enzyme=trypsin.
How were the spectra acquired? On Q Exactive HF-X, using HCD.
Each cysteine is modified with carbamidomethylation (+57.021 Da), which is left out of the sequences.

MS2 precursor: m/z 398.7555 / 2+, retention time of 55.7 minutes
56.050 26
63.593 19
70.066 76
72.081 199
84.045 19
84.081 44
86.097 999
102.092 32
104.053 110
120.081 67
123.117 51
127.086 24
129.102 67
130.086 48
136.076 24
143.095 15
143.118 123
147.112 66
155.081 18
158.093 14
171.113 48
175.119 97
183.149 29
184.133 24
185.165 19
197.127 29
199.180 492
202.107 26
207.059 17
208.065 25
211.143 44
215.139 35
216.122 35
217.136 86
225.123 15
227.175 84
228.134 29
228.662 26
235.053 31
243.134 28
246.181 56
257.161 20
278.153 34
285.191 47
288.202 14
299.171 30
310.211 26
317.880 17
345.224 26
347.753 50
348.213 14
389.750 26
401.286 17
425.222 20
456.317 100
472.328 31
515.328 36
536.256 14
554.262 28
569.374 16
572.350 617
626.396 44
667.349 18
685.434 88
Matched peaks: 175.119: y1, 288.202: y2, 401.286: y3, 472.328: y4, 569.374: y5, 285.191: y5^2, 626.396: y6, 171.113: b2, 228.134: b3, 158.093: y1-NH3, 143.118: a2, 389.750: precursor-H2O^2, 70.066: immonium P, 86.097: immonium L/I
Hits:
1. GLGPAILR [98%]
PTMs: none
Formula: C36H65N11O9
Intensity explained: 34%
Stretches of unproven order: G1-L2